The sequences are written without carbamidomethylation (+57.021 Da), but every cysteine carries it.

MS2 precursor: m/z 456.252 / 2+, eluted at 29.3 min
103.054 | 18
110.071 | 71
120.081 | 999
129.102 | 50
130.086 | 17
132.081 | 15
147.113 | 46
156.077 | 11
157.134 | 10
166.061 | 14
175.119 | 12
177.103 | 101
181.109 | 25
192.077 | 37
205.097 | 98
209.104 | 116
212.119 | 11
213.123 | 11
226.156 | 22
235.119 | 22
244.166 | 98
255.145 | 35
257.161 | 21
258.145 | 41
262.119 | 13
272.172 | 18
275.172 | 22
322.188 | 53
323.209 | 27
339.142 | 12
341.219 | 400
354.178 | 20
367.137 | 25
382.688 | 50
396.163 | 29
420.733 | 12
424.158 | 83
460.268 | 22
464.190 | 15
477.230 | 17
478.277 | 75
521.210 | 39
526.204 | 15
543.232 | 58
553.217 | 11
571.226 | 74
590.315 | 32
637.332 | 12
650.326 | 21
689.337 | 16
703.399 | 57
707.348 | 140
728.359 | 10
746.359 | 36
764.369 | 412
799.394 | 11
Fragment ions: 147.113 (y1 +K), 275.172 (y2 +Q), 477.230 (y4 +SD), 590.315 (y5 +I), 703.399 (y6 +I), 420.733 (y7++ +H), 209.104 (b2 +AH), 322.188 (b3 +I), 637.332 (b6 +ISD), 129.102 (y1-H2O), 130.086 (y1-NH3), 257.161 (y2-H2O), 258.145 (y2-NH3), 181.109 (a2), 110.071 (immonium H)
Likeliest peptide: AHIISDQK
Confidence in the match: fairly high
Calculated mass: 910.4872 Da
Explained intensity: 16%
From protein: Cullin-4B (CUL4B, Q13620)

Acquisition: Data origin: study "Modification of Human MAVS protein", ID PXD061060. Organism(s): Homo sapiens. The digest was prepared with trypsin. Acquisition: HCD on Orbitrap Exploris 480.